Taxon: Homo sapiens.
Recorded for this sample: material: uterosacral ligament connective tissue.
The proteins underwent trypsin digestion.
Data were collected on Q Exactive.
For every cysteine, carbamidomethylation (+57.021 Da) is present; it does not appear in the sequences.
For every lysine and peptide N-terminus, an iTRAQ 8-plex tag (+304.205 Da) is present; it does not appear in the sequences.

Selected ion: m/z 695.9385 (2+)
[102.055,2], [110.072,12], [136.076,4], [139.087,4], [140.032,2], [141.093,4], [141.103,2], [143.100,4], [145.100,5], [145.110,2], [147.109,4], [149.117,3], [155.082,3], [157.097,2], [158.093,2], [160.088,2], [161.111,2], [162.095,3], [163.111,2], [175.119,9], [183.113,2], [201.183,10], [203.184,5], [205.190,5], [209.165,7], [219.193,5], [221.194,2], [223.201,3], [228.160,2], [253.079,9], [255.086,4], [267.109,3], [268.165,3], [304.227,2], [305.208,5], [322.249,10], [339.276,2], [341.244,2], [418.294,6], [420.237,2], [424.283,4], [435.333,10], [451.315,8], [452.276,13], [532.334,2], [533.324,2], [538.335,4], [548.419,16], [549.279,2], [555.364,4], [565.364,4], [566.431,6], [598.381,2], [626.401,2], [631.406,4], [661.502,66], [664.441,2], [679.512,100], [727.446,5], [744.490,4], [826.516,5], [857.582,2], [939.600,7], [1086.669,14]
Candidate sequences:
1. FLVTAPGIIR: probable, 90%
Calculated monoisotopic mass: 1389.8651 Da
Backbone bonds with an ion: 6 of 9
From protein: CD109 antigen (CD109, Q6YHK3)
Protein positions: 28-37
Precursor neutral mass: 1389.862 Da
Stretches of unproven order: P6-I9
Ion assignments:
mz,ion
158.093,y1-17
175.119,y1
424.283,a1
452.276,b1
538.335,y5-17
555.364,y5
565.364,b2
626.401,y6
664.441,b3
727.446,y7
826.516,y8
939.600,y9